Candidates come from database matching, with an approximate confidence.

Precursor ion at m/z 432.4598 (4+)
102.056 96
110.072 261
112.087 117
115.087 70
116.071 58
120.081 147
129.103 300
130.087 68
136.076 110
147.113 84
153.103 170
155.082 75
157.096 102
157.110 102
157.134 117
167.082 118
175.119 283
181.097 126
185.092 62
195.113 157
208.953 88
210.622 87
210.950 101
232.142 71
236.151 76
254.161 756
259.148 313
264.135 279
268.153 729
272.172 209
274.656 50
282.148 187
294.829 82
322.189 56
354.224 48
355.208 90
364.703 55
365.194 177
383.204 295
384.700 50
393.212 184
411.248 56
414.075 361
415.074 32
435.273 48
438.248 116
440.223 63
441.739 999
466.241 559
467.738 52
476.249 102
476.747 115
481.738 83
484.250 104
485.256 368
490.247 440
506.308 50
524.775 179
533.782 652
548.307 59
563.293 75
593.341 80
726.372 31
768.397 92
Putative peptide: RPET(ph)PPSPGYHRPR
ID confidence: 0.60
Close rivals: RPETPPS(ph)PGYHRPR (0.35)
Matched peaks for the leading candidate: imm. E 102.056; imm. H 110.072; imm. R-17 112.087; imm. Y 136.076; internal PG 155.082; internal PS-28 157.096; y_1-18 157.110; internal PS-18 167.082; y_1 175.119; internal PS 185.092; internal PP 195.113; b_2-18 236.151; b_2 254.161; y_2 272.172; y_4-17^2 274.656; b_5-98^2 282.148; y_7^3 294.829; a_3 355.208; y_5^2 364.703; b_3-18 365.194; b_3 383.204; y_6-17^2 384.700; y_6^2 393.212; y_3-17 411.248; y_7^2 441.739; b_4-98 466.241; y_8-18^2 476.249; y_8-17^2 476.747; y_8^2 485.256; y_9-18^2 524.775; y_9^2 533.782; y_4-17 548.307; b_5-98 563.293; y_6-17 768.397

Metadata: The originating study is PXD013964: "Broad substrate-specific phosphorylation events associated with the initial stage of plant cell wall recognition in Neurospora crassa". Species sampled: Neurospora crassa. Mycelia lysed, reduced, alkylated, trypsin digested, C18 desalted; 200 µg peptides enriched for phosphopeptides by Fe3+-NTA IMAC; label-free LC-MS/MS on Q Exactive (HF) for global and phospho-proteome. Sample conditions: strain: FGSC 2489; genotype: wild type; medium: Vogel's salts, pre-grown on 2% sucrose; treatment: no carbon; time: 1 hour; extract: IMAC phosphopeptide enrichment.